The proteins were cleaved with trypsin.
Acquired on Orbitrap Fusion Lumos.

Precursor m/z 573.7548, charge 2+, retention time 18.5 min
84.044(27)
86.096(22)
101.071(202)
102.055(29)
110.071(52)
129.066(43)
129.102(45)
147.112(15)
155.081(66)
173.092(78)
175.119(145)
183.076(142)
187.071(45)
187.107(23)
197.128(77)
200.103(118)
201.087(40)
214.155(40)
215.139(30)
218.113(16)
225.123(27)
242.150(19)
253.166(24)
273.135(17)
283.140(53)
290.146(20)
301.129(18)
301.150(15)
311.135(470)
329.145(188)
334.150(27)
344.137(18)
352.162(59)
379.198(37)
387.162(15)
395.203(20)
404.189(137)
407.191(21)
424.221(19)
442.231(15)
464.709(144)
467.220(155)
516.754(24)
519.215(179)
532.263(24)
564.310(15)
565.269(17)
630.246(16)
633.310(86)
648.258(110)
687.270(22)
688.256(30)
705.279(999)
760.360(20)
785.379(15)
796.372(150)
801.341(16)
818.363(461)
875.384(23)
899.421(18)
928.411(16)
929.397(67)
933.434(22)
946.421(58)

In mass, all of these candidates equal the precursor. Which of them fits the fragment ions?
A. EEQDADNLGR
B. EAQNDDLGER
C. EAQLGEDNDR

EAQLGEDNDR, choice C.

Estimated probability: 99%
Interpreted peaks:
705.279  y6
311.135  b3-H2O
818.363  y7
101.071  imm. Q
329.145  b3
519.215  y4
175.119  y1
464.709  y8-H2O(2+)
183.076  b2-H2O
404.189  y3
200.103  internal AQ
648.258  y5
173.092  a2
929.397  y8-NH3
946.421  y8
187.071  internal GE
214.155  internal QL-CO
201.087  b2
688.256  y6-NH3
102.055  a1
84.044  imm. E-H2O
687.270  y6-H2O
86.096  imm. L/I
290.146  y2
242.150  internal QL
424.221  b4-H2O
344.137  y6-H2O(2+)
801.341  y7-NH3
928.411  y8-H2O
630.246  y5-H2O
442.231  b4
301.150  a3
387.162  y3-NH3